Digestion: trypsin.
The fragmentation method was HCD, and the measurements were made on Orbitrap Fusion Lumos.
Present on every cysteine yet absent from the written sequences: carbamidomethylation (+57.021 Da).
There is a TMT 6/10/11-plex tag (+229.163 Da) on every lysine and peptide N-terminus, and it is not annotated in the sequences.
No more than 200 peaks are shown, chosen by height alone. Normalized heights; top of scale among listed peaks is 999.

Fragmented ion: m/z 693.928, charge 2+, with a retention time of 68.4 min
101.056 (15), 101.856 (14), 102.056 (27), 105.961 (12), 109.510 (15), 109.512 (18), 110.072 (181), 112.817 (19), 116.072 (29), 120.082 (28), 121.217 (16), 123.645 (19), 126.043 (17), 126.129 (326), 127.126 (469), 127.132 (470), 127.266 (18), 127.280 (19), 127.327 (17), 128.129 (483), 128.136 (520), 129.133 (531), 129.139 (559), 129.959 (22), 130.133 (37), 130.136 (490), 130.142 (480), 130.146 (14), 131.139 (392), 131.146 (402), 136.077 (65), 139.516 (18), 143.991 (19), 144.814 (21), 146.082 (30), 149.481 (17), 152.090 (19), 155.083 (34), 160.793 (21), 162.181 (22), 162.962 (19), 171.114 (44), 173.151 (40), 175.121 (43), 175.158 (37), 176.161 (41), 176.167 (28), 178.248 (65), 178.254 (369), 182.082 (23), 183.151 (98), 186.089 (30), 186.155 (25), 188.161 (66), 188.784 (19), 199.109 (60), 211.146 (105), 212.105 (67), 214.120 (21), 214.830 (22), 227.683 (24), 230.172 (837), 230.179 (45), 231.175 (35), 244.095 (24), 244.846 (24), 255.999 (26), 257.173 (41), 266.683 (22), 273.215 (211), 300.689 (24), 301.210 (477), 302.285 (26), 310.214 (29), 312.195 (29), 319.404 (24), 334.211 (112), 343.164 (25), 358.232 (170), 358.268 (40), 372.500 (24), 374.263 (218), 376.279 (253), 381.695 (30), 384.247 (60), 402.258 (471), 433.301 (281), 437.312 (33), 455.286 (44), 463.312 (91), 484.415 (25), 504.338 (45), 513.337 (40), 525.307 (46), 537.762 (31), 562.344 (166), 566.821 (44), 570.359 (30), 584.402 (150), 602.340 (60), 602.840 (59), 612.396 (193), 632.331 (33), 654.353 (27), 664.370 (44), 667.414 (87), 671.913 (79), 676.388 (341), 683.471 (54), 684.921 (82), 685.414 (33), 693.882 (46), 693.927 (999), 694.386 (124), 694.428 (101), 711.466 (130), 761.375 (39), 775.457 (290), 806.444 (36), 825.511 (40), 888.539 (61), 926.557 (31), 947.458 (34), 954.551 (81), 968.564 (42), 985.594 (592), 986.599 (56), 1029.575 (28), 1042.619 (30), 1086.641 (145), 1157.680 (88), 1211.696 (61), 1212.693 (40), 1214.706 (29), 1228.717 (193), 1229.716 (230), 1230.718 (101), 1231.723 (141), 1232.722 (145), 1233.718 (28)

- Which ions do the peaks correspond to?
  y1 (376.279), y2 (433.301), y3 (562.344), y4 (676.388), y5 (775.457), y6 (888.539), y7 (985.594), y8 (1086.641), b1 (301.210), b2 (402.258), b4 (612.396), b5 (711.466), b6 (825.511), b7 (954.551), y1-H2O (358.268), y7-NH3 (968.564), b2-H2O (384.247), a1 (273.215), a2 (374.263), a4 (584.402), a5 (683.471), a7 (926.557), parent-H2O^2 (684.921), parent-NH3^2 (685.414), parent^2 (693.927), int(TP-CO) (171.114), int(PI-CO) (183.151), int(TP) (199.109), int(PI) (211.146), int(VN) (214.120), int(NE) (244.095), int(PIV) (310.214), int(TPI) (312.195), int(VNE) (343.164), imm E (102.056), cleaved tag (230.172), reporter (126.129), reporter (127.126), reporter (127.132), reporter (128.129), reporter (128.136), reporter (129.133), reporter (129.139), reporter (130.133), reporter (130.136), reporter (130.142), reporter (130.146), reporter (131.139), reporter (131.146), cleaved tag isotope (231.175), parent^2 isotope (694.428), y7 isotope (986.599)

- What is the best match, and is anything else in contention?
  1. ATPIVNEGK | 99%

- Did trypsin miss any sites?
  The peptide contains none.

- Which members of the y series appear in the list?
  y1, y2, y3, y4, y5, y6, y7 and y8.